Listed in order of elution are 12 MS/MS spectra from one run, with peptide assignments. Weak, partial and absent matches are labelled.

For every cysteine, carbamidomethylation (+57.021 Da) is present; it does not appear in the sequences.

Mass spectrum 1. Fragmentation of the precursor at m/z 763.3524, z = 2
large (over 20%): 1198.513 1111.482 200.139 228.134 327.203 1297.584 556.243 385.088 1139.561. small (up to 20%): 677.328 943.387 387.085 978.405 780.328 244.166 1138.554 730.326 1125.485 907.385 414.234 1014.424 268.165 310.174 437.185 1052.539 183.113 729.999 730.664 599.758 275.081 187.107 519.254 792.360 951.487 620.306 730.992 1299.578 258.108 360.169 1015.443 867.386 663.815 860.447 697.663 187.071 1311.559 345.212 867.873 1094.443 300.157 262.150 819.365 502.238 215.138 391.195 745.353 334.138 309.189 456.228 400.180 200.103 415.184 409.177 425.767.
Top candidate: NLVSPAYCTQESR isolated at M+1 [0.90]
Formula: C63H101N19O23S
Calculated mass: 1523.7038 Da
Peak identities: 1198.51 y10 | 1111.48 y9 | 200.14 a2 | 228.13 b2 | 327.20 b3 | 1297.58 y11 | 556.24 y9++ | 943.39 y7 | 780.33 y6 | 414.23 b4 | 1014.42 y8 | 310.17 b3-NH3 | 599.76 y10++ | 187.11 int VS | 519.25 y4 | 620.31 y5 | 258.11 int QE | 1094.44 y9-NH3 | 262.15 y2 | 391.20 y3 | 309.19 b3-H2O

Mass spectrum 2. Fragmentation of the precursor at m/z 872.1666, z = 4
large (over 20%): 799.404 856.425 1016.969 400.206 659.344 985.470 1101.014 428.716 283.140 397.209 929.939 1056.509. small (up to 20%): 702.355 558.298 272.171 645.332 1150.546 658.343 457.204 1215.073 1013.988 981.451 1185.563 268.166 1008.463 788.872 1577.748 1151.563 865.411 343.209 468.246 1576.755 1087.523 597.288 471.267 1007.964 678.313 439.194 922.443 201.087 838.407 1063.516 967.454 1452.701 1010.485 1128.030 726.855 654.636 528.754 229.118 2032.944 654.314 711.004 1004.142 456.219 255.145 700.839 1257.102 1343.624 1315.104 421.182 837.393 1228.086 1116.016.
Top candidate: SSPGQPEAGPEGAQERPSQAAPAVEAEGPGSSQAPR isolated at M+1 [0.90]
Formula: C143H226N46O56
Calculated mass: 3483.6251 Da
Peak identities: 799.40 y8 | 856.43 y9 | 1016.97 b21++ | 400.21 y8++ | 985.47 y10 | 1101.01 b23++ | 428.72 y9++ | 283.14 int PGQ | 397.21 int PAVE | 1056.51 y11 | 702.36 y7 | 558.30 y5 | 272.17 y2 | 645.33 y6 | 1150.55 b24++ | 457.20 b5 | 1215.07 b25++ | 981.45 b20++ | 1185.56 y12 | 268.17 int PAV | 1008.46 b21-NH3++ | 1577.75 y17-NH3 | 1151.56 y23-H2O++ | 343.21 y3 | 468.25 int PAVEA | 1576.76 y17-H2O | 1087.52 y22-H2O++ | 597.29 int PAVEAE | 471.27 y4 | 1007.96 b21-H2O++ | 439.19 b5-H2O | 201.09 int EA | 838.41 y9-H2O | 967.45 y10-H2O | 1452.70 y15 | 726.86 y15++ | 528.75 y11++ | 229.12 int VE | 2032.94 b21 | 255.15 y2-NH3 | 1343.62 b28++ | 1315.10 b27++

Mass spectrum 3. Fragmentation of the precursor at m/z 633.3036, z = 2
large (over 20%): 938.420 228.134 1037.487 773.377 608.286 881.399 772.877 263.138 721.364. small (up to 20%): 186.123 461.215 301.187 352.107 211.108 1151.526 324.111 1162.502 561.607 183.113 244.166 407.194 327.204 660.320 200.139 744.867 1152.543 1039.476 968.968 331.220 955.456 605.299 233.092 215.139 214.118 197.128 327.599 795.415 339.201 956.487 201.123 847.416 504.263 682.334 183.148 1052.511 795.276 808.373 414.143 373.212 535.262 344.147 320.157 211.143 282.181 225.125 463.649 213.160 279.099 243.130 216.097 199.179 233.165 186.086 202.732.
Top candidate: INVGCIFCGPK isolated at M+1 [0.90]
Formula: C55H89N15O15S2
Calculated mass: 1263.6104 Da
Peak identities: 938.42 y8 | 228.13 b2 | 1037.49 y9 | 608.29 y5 | 881.40 y7 | 721.36 y6 | 186.12 int NV-CO | 461.22 y4 | 301.19 y3 | 211.11 b2-NH3 | 1151.53 y10 | 244.17 y2 | 327.20 b3 | 200.14 a2 | 214.12 int NV

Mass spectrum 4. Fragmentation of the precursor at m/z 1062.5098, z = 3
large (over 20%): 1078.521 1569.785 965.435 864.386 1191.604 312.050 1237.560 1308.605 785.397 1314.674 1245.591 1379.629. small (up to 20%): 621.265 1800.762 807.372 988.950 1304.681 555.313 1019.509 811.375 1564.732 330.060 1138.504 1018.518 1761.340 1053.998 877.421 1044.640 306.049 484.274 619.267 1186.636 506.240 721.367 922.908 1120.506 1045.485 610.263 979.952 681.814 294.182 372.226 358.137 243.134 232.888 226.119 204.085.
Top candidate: GTEGHQGPLTCVAANQDGSLILTGSVDCQAK isolated at M+1 [0.90]
Formula: C130H214N40O49S2
Calculated mass: 3183.4925 Da
Peak identities: 1078.52 y10 | 965.44 y9 | 864.39 y8 | 1191.60 y11 | 1237.56 b12 | 1308.61 b13 | 1379.63 b14 | 621.27 y5 | 807.37 y7 | 988.95 b20-NH3++ | 1304.68 y12 | 811.38 b16++ | 1138.50 b11 | 1054.00 b21++ | 877.42 b9 | 506.24 y4 | 1120.51 b11-H2O | 1045.49 b21-NH3++ | 610.26 b6 | 681.81 b14-NH3++ | 358.14 int NQD
Probably mixed in: LEVAAAPGTPAQPVAMSLSADK (2+, m/z 1062.56): 243.13 b2 | 484.27 b5 | 555.31 b6 | 1314.67 y13 | 1569.79 y16

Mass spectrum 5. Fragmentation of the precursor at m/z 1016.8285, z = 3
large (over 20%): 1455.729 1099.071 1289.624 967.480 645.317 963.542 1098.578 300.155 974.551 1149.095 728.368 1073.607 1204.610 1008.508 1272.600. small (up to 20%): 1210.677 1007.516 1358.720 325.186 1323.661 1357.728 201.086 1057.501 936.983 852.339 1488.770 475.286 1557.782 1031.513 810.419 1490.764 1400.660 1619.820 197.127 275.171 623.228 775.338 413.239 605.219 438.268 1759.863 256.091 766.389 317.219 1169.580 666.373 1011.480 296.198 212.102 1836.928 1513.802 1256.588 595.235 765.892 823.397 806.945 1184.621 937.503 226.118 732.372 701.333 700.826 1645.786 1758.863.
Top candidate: DTGEGYQTPNIILDIQPGGNHVIEDSHK isolated at M+1 [0.70]; alternatively DTGEGYQTPN(deam)IILDIQPGGNHVIEDSHK [0.10]; alternatively DTGEGYQ(deam)TPNIILDIQPGGNHVIEDSHK [0.10]
Peak identities, assuming the first: 1099.07 y20++ iso1 | 1289.62 b12 | 645.32 y12++ | 1098.58 y20++ | 1149.10 y21++ | 728.37 y6 | 1204.61 y22-NH3++ | 1272.60 y12-NH3 | 325.19 int PNI | 852.34 b8 | 1400.66 y13-NH3 | 623.23 b6 | 605.22 b6-H2O | 1759.86 b16 iso1 | 256.09 b3-H2O | 766.39 y14++ iso1 | 212.10 int PGG | 595.24 a6 | 765.89 y14++ | 823.40 y15++ | 701.33 y13-NH3++ iso1 | 700.83 y13-NH3++ | 1645.79 y15 | 1758.86 b16

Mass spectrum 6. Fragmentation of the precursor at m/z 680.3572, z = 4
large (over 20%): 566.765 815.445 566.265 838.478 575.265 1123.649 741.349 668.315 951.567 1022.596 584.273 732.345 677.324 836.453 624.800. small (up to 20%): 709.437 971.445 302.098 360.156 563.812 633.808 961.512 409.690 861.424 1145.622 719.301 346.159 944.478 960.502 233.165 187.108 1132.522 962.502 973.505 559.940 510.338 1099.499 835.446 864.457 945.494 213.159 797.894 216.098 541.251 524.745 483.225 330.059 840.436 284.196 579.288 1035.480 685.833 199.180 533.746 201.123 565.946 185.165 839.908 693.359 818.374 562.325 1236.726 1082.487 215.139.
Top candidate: AAAHCAHVFTTVSQITAIEAQHLLK isolated at M+1 [0.90]
Formula: C120H193N35O35S
Calculated mass: 2716.4119 Da
Peak identities: 838.48 y7 | 575.27 b11-H2O++ | 1123.65 y10 | 741.35 b14++ | 668.32 b13-H2O++ | 951.57 y8 | 1022.60 y9 | 584.27 b11++ | 732.35 b14-H2O++ | 677.32 b13++ | 624.80 b12-H2O++ | 709.44 y6 | 360.16 b7++ | 633.81 b12++ | 409.69 b8++ | 719.30 b7 | 187.11 int VS | 510.34 y4 | 835.45 y22+++ | 797.89 b15++ | 216.10 int SQ | 524.75 b10-H2O++ | 483.23 b9++ | 533.75 b10++ | 201.12 int TV | 565.95 b16+++ | 839.91 b16-NH3++ | 818.37 b8 | 562.33 y10++ | 1236.73 y11 | 215.14 int IT

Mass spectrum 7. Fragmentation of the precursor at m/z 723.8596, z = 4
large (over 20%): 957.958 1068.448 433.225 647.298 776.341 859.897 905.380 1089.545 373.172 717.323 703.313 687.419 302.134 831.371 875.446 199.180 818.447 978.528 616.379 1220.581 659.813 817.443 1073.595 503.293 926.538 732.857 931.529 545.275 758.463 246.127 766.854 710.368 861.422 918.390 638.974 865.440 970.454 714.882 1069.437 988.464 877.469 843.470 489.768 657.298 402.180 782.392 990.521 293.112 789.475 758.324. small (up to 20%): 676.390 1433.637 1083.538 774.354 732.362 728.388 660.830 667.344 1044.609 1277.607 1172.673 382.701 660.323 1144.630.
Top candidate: TPLSDTLHLPVWVDNDGNCAALAERK [0.90]
Formula: C125H198N36O41S
Calculated mass: 2891.4236 Da
Peak identities: 957.96 y17++ | 433.23 b8++ | 859.90 y15++ | 1089.55 y10 | 717.32 y13++ | 687.42 y6 | 978.53 b9 | 616.38 y5 | 659.81 y12++ | 503.29 y4 | 545.28 y10++ | 758.46 y7 | 766.85 y14++ | 710.37 b7-H2O | 638.97 y17+++ | 865.44 b8 | 489.77 b9++ | 1433.64 y13 | 728.39 b7

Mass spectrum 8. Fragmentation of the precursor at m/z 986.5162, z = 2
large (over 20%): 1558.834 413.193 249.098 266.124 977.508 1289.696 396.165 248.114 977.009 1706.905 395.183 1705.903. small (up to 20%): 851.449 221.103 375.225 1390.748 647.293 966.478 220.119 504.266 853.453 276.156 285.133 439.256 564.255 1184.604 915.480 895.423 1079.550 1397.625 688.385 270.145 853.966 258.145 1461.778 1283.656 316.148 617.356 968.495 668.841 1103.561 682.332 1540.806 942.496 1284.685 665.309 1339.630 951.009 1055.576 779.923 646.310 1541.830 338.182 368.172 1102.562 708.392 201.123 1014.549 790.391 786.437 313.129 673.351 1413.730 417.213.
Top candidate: QHFPATPLLDYALEVEK isolated at M+1 [0.90]
Formula: C92H139N21O27
Calculated mass: 1970.0149 Da
Peak identities: 1558.83 y14 | 413.19 b3 | 249.10 b2-NH3 | 266.12 b2 | 977.51 p-NH3++ | 1289.70 y11 | 396.17 b3-NH3 | 248.11 b2-H2O | 977.01 p-H2O++ | 1706.91 y15 iso1 | 395.18 b3-H2O | 1705.90 y15 | 851.45 y7 | 375.23 y3 | 1390.75 y12 | 966.48 y8 | 504.27 y4 | 853.45 y15++ | 276.16 y2 | 285.13 int HF | 439.26 int PLLD | 564.26 b5-NH3 | 1079.55 y9 | 688.39 y6 | 270.15 int PAT | 258.15 y2-H2O | 1461.78 y13 | 1283.66 b11 | 617.36 y5 | 668.84 b12-H2O++ | 1103.56 b10-NH3 | 682.33 b6 | 1540.81 y14-H2O | 665.31 b6-NH3 | 779.92 y14++ | 1541.83 y14-NH3 | 1102.56 b10-H2O | 790.39 b14-NH3++ | 673.35 int PLLDYA | 417.21 int FPAT

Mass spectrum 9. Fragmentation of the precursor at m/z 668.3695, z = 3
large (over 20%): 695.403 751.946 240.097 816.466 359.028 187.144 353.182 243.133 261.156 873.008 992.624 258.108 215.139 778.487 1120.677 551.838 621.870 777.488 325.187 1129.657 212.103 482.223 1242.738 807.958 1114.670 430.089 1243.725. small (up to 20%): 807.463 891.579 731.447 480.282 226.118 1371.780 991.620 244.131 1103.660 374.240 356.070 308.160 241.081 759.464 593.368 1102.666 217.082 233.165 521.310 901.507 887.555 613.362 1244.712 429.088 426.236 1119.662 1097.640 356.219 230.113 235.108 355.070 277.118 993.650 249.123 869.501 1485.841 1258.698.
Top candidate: EQLELFQNIRPLFINK isolated at M+1 [0.90]
Formula: C93H148N24O25
Calculated mass: 2001.1047 Da
Peak identities: 695.40 y11++ | 751.95 y12++ | 240.10 b2-H2O | 816.47 y13++ | 353.18 b3-H2O | 243.13 int LE | 261.16 y2 | 873.01 y14++ | 258.11 b2 | 215.14 int LE-CO | 621.87 y10++ | 482.22 b4-H2O | 1242.74 y10 | 807.96 y13-NH3++ | 1114.67 y9 | 807.46 y13-H2O++ | 731.45 y6 | 244.13 y2-NH3 | 374.24 y3 | 241.08 b2-NH3 | 521.31 y4 | 887.56 y7 | 613.36 y10-NH3++ | 1097.64 y9-NH3 | 356.22 int LEL | 230.11 a2 | 1485.84 y12-NH3

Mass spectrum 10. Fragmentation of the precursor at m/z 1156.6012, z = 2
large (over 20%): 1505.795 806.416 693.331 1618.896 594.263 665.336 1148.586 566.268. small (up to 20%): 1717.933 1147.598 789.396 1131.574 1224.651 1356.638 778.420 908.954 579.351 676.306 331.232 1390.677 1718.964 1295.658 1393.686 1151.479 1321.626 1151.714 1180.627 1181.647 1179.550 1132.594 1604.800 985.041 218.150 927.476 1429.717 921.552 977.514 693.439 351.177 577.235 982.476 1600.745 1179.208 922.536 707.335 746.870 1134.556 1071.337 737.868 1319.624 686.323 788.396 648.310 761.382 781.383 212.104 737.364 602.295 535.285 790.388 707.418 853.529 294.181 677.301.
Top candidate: VGADNHVLPLDCVTLQTFLAK isolated at M+1 [0.90]
Formula: C103H167N27O31S
Calculated mass: 2310.2042 Da
Peak identities: 1505.80 y13 | 806.42 b8 | 693.33 b7 | 1618.90 y14 | 594.26 b6 | 665.34 a7 | 566.27 a6 | 1717.93 y15 | 1147.60 p-NH3++ | 789.40 b8-NH3 | 1131.57 b11 | 778.42 a8 | 908.95 b17-NH3++ | 579.35 y5 | 676.31 b7-NH3 | 331.23 y3 | 1390.68 b13 | 1295.66 y11 | 1180.63 y10 | 1604.80 b15 | 985.04 y17++ | 218.15 y2 | 921.55 y8 | 351.18 int NHV | 577.24 b6-NH3 | 982.48 b18-NH3++ | 737.87 b14-NH3++ | 788.40 b8-H2O | 737.36 b14-H2O++ | 707.42 y6

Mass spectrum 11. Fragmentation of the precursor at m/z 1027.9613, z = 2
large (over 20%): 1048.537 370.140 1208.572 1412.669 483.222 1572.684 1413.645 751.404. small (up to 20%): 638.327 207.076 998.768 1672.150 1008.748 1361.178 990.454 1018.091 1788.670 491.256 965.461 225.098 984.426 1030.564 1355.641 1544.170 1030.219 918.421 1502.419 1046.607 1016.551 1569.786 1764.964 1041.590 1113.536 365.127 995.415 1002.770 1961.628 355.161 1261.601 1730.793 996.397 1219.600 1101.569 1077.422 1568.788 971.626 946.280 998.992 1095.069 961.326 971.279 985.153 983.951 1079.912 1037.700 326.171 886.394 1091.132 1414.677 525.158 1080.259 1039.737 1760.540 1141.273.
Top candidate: (carb)-YYLCGFCPAELFTNTR [0.99]
Formula: C92H131N23O27S2
Calculated mass: 2053.9026 Da
Peak identities: 1048.54 y9 | 370.14 b2 | 1208.57 y10 | 1412.67 y12 | 483.22 b3 | 1572.68 y13 | 751.40 y6 | 638.33 y5 | 207.08 b1 | 491.26 y4 | 1355.64 y11 | 365.13 int CGF | 525.16 int CGFC

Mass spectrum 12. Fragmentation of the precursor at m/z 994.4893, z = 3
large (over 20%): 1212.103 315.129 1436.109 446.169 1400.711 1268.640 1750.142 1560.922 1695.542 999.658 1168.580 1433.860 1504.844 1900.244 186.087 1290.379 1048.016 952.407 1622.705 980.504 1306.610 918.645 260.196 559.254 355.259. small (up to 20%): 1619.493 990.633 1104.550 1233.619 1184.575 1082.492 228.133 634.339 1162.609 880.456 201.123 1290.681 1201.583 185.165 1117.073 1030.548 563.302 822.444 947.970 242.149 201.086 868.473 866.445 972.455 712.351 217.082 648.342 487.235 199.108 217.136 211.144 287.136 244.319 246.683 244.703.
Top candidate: (carb)-AAEMLSQLDLFSRNEDLEEIASTDLK [0.90]
Formula: C126H205N33O48S
Calculated mass: 2980.4335 Da
Peak identities: 1212.10 y21++ | 315.13 b3 | 446.17 b4 | 1268.64 y22++ | 1168.58 y20++ | 186.09 b2 | 1048.02 y18++ | 260.20 y2 | 559.25 b5 | 1104.55 y19++ | 1233.62 y11 | 634.34 y6 | 563.30 y5 | 287.14 a3

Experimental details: Species of origin: Homo sapiens. Sample details: material: cell lysate tryptic digest; method: 1D RP UHPLC-MS/MS, 480 min gradient. Proteolysis was carried out with trypsin. Precursor fragmentation: HCD.